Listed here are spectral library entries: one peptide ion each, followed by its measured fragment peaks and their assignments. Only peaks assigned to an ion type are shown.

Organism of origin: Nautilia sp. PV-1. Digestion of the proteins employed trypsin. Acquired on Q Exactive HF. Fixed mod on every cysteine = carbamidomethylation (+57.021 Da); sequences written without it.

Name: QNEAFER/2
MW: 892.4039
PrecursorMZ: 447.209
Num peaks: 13
102.055 108 imm(E)
120.081 326 imm(F)
175.119 999 y_1
225.098 107 b_2-H2O
226.082 374 b_2-NH3
304.161 359 y_2
355.124 102 b_3-NH3
438.203 685 precursor-H2O²⁺
451.229 792 y_3
522.267 522 y_4
633.297 160 y_5-H2O
651.307 455 y_5
765.353 187 y_6
Estimated probability: 99%

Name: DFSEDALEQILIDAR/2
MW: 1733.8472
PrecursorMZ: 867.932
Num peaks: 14
120.080 167 imm(F)
235.107 639 a_2
246.155 999 y_2
263.103 168 b_2
361.181 457 y_3
474.266 227 y_4
587.350 202 y_5
665.234 127 b_6
700.430 141 y_6
828.491 417 y_7
957.533 810 y_8
1070.613 474 y_9
1141.654 484 y_10
1256.674 407 y_11
Estimated probability: 99%

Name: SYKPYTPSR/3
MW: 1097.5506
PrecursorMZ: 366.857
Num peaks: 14
136.075 377 imm(Y)
175.119 489 y_1
180.105 180 y_3²⁺
223.107 724 a_2
251.102 83 b_2
261.124 175 int PY
262.150 286 y_2
341.192 98 y_3-H2O
342.177 105 y_3-NH3
359.203 999 y_3
460.251 109 y_4
639.314 77 b_5
702.355 104 y_6-H2O
720.365 245 y_6
Estimated probability: 99%

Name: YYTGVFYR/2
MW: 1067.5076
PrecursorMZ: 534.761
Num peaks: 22
120.081 39 imm(F)
136.076 999 imm(Y)
158.092 13 y_1-NH3
159.076 11 int TG
175.119 103 y_1
258.144 32 int TGV
283.144 36 int FY-CO
299.138 446 a_2
311.138 12 int FY
321.156 55 y_2-NH3
327.133 61 b_2
338.181 15 y_2
444.225 28 y_7-H2O²⁺
468.222 43 y_3-NH3
485.250 107 y_3
584.317 37 y_4
641.340 228 y_5
724.379 28 y_6-H2O
725.361 12 y_6-NH3
742.387 654 y_6
887.443 65 y_7-H2O
905.452 137 y_7
Estimated probability: 99%

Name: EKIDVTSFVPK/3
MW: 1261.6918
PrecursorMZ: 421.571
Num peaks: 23
120.081 156 imm(F)
129.102 335 y_1-H2O
130.086 91 y_1-NH3
147.113 180 y_1
173.128 65 int VT-CO
201.123 81 int VT
207.112 146 int SF-CO
226.155 177 y_2-H2O
229.118 57 int ID
235.107 91 int SF
240.134 192 b_2-H2O
244.165 999 y_2
258.145 113 b_2
343.233 147 y_3
353.218 70 b_3-H2O
431.226 88 int SFVP
468.245 227 b_4-H2O
486.254 86 b_4
490.302 93 y_4
567.311 85 b_5-H2O
577.334 228 y_5
585.324 58 b_5
678.380 63 y_6
Estimated probability: 99%